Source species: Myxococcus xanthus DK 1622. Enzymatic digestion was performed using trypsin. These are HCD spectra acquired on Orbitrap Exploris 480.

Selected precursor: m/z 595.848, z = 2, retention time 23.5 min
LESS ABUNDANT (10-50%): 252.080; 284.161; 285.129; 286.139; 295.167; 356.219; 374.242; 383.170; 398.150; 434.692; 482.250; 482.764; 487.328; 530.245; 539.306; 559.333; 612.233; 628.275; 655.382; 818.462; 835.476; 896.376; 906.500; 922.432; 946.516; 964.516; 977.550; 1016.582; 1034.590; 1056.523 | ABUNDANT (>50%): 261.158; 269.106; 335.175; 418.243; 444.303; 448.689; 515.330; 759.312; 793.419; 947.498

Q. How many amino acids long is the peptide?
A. 9 residues in total.

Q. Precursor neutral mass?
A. 1189.681 Da = 2 × (m/z − 1.00728).

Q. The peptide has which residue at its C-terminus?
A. The residue is arginine (R).

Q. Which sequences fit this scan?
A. LIEYLDLRR, 99%

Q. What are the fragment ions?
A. y(3) = 444.303, y(4) = 559.333, y(6) = 835.476, y(6)^2 = 418.243, y(7) = 964.516, y(7)^2 = 482.764, y(8)^2 = 539.306, b(3) = 356.219, b(8) = 1016.582, y(5)-NH3 = 655.382, y(6)-NH3 = 818.462, y(7)-H2O = 946.516, y(7)-NH3 = 947.498

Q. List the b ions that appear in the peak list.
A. b3 and b8.

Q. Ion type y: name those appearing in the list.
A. y3, y4, y6, y7 and y8.

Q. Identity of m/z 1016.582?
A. m/z: 1016.582 | Ion: b(8) | Description: the first 8 residues (LIEYLDLR), charge 1+

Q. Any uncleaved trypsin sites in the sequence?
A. The enzyme failed to cut after R8, giving a count of 1.